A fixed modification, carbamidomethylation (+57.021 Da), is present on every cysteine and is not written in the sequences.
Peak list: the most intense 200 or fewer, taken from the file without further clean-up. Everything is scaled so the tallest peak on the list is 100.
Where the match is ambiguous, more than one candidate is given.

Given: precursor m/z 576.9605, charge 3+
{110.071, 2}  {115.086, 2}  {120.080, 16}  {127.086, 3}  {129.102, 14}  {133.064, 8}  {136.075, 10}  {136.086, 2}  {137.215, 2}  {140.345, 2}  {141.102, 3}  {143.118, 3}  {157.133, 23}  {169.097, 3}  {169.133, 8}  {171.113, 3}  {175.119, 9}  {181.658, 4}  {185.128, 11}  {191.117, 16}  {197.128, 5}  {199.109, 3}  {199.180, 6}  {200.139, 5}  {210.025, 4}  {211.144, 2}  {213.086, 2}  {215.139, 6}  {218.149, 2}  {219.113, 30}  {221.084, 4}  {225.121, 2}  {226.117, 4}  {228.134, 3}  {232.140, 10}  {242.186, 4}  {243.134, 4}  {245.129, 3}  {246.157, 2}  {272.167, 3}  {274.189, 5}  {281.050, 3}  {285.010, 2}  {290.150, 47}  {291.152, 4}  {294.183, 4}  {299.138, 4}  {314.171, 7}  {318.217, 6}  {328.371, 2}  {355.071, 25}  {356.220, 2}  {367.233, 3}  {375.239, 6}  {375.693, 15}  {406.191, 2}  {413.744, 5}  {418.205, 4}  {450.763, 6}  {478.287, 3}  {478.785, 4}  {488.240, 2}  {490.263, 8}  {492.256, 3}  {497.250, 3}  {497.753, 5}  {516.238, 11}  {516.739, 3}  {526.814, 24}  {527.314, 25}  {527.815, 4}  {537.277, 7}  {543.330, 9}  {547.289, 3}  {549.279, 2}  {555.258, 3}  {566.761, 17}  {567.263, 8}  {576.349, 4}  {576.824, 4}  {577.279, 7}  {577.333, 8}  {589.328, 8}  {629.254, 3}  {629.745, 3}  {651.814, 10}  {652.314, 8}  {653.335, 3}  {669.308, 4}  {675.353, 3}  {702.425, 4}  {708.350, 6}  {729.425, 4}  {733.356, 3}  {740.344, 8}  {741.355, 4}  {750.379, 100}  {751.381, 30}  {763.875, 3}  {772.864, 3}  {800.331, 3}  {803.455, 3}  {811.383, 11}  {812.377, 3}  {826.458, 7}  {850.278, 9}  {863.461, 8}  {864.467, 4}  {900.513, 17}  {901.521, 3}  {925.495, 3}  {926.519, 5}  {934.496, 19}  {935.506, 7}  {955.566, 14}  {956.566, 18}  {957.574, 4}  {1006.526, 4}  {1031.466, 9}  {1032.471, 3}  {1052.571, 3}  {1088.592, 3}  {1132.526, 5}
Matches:
- ALELGLTGYAANHADGR - secure
Mass error: +0.3 ppm | Backbone bonds with an ion: 12 of 16 | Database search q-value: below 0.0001 | Protein match: Acylphosphatase (acyP, P9WQC9) | Residues: 29-45 | Species: Mycobacterium tuberculosis
Explained peaks: 157.133 -> a2, 566.761 -> y11^2, 516.238 -> y10^2, 811.383 -> y8, 185.128 -> b2, 136.075 -> imm Y, 651.814 -> y13^2, 232.140 -> y2, 1031.466 -> y10, 175.119 -> y1, 567.263 -> y11^2 isotope, 740.344 -> y7, 652.314 -> y13^2 isotope, 314.171 -> b3, 708.350 -> y14^2, 1132.526 -> y11, 418.205 -> y4, 669.308 -> y6, 772.864 -> y15^2, 1032.471 -> y10 isotope, 516.739 -> y10^2 isotope, 555.258 -> y5, 763.875 -> y15-H2O^2, 406.191 -> y8^2, 356.220 -> internal-LEL, 110.071 -> imm H
Likely co-fragmented peptide: FAALPYSEVR/2 at m/z 576.81, with 219.113 -> b2, 274.189 -> y2, 290.150 -> b3, 490.263 -> y4, 750.379 -> b7, 863.461 -> y7, 934.496 -> y8

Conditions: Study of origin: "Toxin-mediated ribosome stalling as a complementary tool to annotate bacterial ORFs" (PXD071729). The biological source of the sample is Mycobacterium tuberculosis H37Rv. Proteolysis: trypsin. MS/MS acquired on Orbitrap Eclipse.